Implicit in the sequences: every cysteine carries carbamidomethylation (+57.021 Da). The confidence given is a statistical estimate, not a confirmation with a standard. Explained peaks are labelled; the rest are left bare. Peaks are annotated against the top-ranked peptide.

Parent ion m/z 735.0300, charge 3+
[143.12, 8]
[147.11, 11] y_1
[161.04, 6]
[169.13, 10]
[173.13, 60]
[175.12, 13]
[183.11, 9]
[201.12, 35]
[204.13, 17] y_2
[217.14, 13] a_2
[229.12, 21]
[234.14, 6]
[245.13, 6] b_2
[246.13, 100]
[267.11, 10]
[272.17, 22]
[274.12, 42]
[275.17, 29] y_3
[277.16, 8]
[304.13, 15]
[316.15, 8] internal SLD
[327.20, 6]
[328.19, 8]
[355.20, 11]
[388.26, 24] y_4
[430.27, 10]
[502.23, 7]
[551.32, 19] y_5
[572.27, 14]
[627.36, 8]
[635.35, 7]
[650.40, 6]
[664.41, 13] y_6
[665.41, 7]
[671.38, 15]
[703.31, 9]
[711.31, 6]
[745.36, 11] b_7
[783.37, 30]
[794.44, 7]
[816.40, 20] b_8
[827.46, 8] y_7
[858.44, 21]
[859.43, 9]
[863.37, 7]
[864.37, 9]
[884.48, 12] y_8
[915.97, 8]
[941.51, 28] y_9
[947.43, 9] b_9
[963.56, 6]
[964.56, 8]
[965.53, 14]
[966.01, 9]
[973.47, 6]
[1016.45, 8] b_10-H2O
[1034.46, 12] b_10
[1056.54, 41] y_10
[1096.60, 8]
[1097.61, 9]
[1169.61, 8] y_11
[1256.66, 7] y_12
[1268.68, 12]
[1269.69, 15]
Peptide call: IMKGEADAMSLDGGYLYIAGK (prob. 99%)
Modifications: none | Molecular formula: C97H155N23O31S2 | Share of listed intensity explained: 32% | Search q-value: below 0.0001 | Protein match: Serotransferrin (TF, Q29443)

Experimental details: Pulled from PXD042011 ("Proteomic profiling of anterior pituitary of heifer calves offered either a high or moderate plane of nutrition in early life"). The sample was taken from Bos taurus. Conditions of this sample: material: anterior pituitary; time: 21 weeks of age. The protease used was trypsin. Note that the data were acquired on Q Exactive HF with HCD fragmentation.